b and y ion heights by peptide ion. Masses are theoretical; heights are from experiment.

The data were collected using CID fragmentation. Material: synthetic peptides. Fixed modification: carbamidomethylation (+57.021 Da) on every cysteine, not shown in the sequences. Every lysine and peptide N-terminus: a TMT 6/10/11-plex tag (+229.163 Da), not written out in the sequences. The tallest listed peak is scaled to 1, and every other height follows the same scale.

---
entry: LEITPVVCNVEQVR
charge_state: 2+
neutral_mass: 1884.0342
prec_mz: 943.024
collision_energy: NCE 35
Mz: [343.254,402.246,472.297,531.289,585.381,630.357,686.429,744.400,783.481,882.550,904.431,981.618,1003.499,1102.567,1141.649,1199.620,1255.692,1300.668,1354.760,1413.752,1483.803,1542.794,1611.861,1710.930]
abundance: [0.13,0.06,0.54,0.02,0.35,0.02,0.47,0.05,0.01,0.16,0.13,0.15,0.10,0.03,0.04,1.00,0.05,0.47,0.05,0.29,0.09,0.24,0.03,0.07]
annotation: ["b1","y3","b2","y4","b3","y5","b4","y6","b5","b6","y7","b7","y8","y9","b8","y10","b9","y11","b10","y12","b11","y13","b12","b13"]

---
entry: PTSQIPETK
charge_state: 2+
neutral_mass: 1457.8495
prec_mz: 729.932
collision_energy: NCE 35
Mz: [352.213,376.276,428.271,472.784,477.323,515.303,516.300,566.824,606.366,643.361,703.419,756.445,816.503,853.498,944.561,982.541,1031.593,1083.588,1132.641]
abundance: [0.01,0.14,0.05,0.06,0.19,0.07,0.03,0.02,0.03,0.45,1.00,0.56,0.11,0.02,0.07,0.17,0.09,0.08,0.04]
annotation: ["y4²⁺","y1","b2","y6²⁺","y2","b3","y7²⁺","y8²⁺","y3","b4","y4","b5","y5","b6","y6","b7","y7","b8","y8"]

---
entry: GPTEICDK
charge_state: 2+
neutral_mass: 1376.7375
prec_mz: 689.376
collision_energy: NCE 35
Mz: [287.192,376.276,485.292,491.303,546.284,614.335,651.333,727.419,764.417,887.449,893.460,994.508,1002.476,1091.560]
abundance: [0.06,0.78,0.05,0.07,0.05,0.31,0.19,0.10,0.26,0.05,0.06,0.02,1.00,0.18]
annotation: ["b1","y1","b3","y2","y7²⁺","b4","y3","b5","y4","b6","y5","y6","b7","y7"]

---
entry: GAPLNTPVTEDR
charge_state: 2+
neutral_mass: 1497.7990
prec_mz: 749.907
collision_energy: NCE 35
Mz: [287.192,290.146,358.229,419.188,455.282,520.236,522.770,568.366,571.296,606.815,619.305,682.409,716.357,783.456,817.405,880.509,931.448,979.577,1044.532,1080.625,1141.585,1209.668,1212.622,1324.695]
abundance: [0.23,0.20,0.49,0.02,0.03,0.06,0.03,0.14,0.04,0.03,0.01,0.33,0.31,0.43,0.12,0.01,0.17,0.19,0.05,0.05,1.00,0.35,0.08,0.69]
annotation: ["b1","y2","b2","y3","b3","y4","y9²⁺","b4","y10²⁺","y11²⁺","y5","b5","y6","b6","y7","b7","y8","b8","y9","b9","y10","b10","y11","b11"]